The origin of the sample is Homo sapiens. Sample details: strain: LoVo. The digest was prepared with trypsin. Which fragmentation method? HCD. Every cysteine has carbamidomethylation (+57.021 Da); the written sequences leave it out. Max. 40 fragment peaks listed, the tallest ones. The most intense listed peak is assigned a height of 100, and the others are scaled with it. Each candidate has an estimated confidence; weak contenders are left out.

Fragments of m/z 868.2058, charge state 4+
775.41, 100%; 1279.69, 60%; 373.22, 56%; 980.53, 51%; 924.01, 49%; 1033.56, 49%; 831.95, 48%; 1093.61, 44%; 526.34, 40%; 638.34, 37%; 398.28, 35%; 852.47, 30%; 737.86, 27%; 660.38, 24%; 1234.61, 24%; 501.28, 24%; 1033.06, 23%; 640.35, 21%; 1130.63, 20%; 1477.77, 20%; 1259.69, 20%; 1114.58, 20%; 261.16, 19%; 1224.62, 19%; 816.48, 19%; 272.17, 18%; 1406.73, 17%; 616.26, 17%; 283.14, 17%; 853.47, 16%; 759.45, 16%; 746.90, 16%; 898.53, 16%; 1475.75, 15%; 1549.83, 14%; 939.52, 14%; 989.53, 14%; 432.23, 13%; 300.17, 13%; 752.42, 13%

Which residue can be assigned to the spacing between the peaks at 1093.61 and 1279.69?
A gap of 186.08 fits tryptophan (W), residue mass 186.08.

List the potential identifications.
[Carbamyl]-ILKQPSTQSDTYSMLALGNVWLQTLHQPTR - near certain

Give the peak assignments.
- y3, 373.22
- b3, 398.28
- y4, 501.28
- b4, 526.34
- internal PSTQSD, 616.26
- y5, 638.34
- y10(2+), 640.35
- b13-18(2+), 737.86
- y12(2+), 746.90
- y13(2+), 775.41
- y14(2+), 831.95
- y7, 852.47
- y16(2+), 924.01
- b8, 939.52
- y8, 980.53
- y17(2+), 989.53
- y18(2+), 1033.06
- y18(2+)+i, 1033.56
- y9, 1093.61
- y19(2+), 1114.58
- b11-18, 1224.62
- y10, 1279.69
- y13, 1549.83

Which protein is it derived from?
RNA polymerase-associated protein CTR9 homolog (CTR9, Q6PD62), residues 591 to 620.

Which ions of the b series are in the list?
b3, b4 and b8.

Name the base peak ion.
m/z 775.41: y13(2+), the last 13 residues (GNVWLQTLHQPTR), charge 2+.